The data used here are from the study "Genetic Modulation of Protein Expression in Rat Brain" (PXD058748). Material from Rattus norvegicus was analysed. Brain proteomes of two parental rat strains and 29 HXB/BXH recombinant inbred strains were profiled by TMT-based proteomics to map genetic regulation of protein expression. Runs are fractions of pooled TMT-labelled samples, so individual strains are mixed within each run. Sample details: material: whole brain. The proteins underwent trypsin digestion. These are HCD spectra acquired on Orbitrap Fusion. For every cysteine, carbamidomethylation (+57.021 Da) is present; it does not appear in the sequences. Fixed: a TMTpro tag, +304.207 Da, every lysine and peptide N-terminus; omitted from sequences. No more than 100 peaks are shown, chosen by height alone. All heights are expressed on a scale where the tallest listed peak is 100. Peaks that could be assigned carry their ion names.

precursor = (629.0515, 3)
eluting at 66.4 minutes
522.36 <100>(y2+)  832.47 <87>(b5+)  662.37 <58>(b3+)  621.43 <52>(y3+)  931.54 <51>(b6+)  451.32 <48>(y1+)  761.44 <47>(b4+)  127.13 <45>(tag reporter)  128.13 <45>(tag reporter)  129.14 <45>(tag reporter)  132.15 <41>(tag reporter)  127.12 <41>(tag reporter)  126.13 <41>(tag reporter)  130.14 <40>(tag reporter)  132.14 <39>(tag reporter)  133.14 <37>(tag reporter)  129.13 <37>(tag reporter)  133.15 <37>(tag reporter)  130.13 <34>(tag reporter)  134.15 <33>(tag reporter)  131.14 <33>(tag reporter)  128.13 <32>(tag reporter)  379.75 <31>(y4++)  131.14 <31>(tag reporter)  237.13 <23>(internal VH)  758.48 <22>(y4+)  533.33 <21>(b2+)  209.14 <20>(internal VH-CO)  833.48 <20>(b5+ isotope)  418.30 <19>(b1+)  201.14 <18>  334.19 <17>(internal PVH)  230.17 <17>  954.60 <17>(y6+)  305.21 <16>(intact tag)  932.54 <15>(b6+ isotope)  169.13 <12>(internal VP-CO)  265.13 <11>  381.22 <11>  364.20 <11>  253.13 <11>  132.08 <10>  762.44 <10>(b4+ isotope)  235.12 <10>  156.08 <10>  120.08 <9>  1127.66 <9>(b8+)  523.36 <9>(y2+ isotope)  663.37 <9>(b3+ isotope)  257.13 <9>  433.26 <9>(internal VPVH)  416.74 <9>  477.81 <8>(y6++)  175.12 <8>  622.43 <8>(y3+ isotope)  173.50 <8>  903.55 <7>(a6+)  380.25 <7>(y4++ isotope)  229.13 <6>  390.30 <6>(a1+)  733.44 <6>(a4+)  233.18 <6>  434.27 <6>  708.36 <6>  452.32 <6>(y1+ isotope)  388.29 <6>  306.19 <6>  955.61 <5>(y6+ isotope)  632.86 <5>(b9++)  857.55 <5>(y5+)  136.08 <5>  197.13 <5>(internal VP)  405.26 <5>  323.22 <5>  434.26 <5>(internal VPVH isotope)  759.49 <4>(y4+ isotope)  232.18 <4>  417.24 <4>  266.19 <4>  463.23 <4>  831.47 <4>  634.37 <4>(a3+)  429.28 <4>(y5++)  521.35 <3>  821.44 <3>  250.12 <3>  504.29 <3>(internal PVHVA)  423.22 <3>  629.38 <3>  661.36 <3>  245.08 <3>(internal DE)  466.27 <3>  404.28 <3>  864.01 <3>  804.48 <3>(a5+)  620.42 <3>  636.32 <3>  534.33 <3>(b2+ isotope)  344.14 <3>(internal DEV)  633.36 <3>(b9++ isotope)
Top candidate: IDEVAVPVHVAK 0.99
PTMs: only the fixed ones | Formula: C74[13C]14H147N17[15N]4O23 | Calculated mass: 1884.1330 Da | Precursor error: -0.2 ppm | Backbone bonds with an ion: 11 of 11 | Species: Rattus norvegicus | Measured neutral mass: 1884.133 Da